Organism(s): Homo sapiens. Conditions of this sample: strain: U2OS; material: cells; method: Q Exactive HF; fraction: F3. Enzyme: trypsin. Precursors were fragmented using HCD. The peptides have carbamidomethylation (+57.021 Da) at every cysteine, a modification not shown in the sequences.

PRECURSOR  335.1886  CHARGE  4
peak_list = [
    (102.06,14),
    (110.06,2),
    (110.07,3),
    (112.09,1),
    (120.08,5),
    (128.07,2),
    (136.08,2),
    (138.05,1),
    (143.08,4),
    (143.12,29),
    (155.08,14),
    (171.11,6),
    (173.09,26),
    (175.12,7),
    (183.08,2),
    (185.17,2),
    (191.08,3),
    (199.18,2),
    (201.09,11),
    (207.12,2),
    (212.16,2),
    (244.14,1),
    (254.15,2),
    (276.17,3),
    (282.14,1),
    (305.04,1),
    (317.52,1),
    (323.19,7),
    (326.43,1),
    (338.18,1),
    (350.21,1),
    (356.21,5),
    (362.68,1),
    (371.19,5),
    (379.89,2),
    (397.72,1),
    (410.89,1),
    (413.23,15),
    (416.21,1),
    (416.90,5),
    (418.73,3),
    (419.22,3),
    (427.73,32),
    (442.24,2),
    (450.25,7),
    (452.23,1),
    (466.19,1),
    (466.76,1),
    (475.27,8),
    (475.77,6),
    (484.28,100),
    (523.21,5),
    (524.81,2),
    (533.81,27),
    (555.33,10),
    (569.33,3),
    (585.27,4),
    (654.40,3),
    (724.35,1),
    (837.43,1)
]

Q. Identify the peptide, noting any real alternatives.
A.
- AEAVLLRGDHTR (high)

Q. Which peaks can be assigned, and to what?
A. y1 (175.12), y2 (276.17), y3 (413.23), y3++ (207.12), y5 (585.27), y7++ (427.73), y8+++ (323.19), y9++ (533.81), y9+++ (356.21), y10++ (569.33), y10+++ (379.89), b2 (201.09), b4 (371.19), b5 (484.28), y6-NH3 (724.35), y6-NH3++ (362.68), y7-NH3 (837.43), y7-H2O++ (418.73), y7-NH3++ (419.22), y8-H2O++ (475.27), y8-NH3++ (475.77), y9-H2O++ (524.81), b2-H2O (183.08), a2 (173.09), internal AV-CO (143.12), internal AV (171.11), internal LRGD (442.24), immonium E (102.06), immonium H (110.07), immonium R-NH3 (112.09)

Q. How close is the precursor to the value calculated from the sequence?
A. Taking 335.1876 as the calculated m/z, the error equals +3.1 ppm.

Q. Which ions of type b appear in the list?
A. b2, b4 and b5.